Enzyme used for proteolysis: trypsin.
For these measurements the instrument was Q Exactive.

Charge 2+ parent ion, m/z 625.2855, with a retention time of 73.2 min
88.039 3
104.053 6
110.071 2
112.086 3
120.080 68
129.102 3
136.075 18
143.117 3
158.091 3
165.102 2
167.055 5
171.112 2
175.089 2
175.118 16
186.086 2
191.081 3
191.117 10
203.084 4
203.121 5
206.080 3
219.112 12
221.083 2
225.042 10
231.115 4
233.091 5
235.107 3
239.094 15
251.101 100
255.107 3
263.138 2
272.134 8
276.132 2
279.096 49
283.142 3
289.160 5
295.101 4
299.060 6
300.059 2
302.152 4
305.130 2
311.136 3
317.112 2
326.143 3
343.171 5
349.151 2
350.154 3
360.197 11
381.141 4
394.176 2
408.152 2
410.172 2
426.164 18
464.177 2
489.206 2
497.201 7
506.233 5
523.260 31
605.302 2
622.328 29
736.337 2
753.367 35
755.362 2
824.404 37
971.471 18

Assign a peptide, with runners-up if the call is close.
#1 DYFAMVYANR | very strong, 99%

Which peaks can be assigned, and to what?
| m/z | ion |
|---|---|
| 175.118 | y1 +R |
| 289.160 | y2 +N |
| 360.197 | y3 +A |
| 523.260 | y4 +Y |
| 622.328 | y5 +V |
| 753.367 | y6 +M |
| 824.404 | y7 +A |
| 971.471 | y8 +F |
| 279.096 | b2 +DY |
| 426.164 | b3 +F |
| 497.201 | b4 +A |
| 158.091 | y1-NH3 |
| 272.134 | y2-NH3 |
| 343.171 | y3-NH3 |
| 506.233 | y4-NH3 |
| 605.302 | y5-NH3 |
| 736.337 | y6-NH3 |
| 408.152 | b3-H2O |
| 88.039 | a1 |
| 251.101 | a2 |
| 175.089 | int AM-CO |
| 186.086 | int AN |
| 191.117 | int FA-CO |
| 203.084 | int AM |
| 203.121 | int MV-CO |
| 219.112 | int FA |
| 231.115 | int MV |
| 235.107 | int YA |
| 263.138 | int VY |
| 283.142 | int YF-CO |
| 302.152 | int AMV |
| 311.136 | int YF |
| 349.151 | int YAN |
| 350.154 | int FAM |
| 394.176 | int MVY |
| 104.053 | M immonium |
| 112.086 | R-NH3 immonium |
| 120.080 | F immonium |
| 136.075 | Y immonium |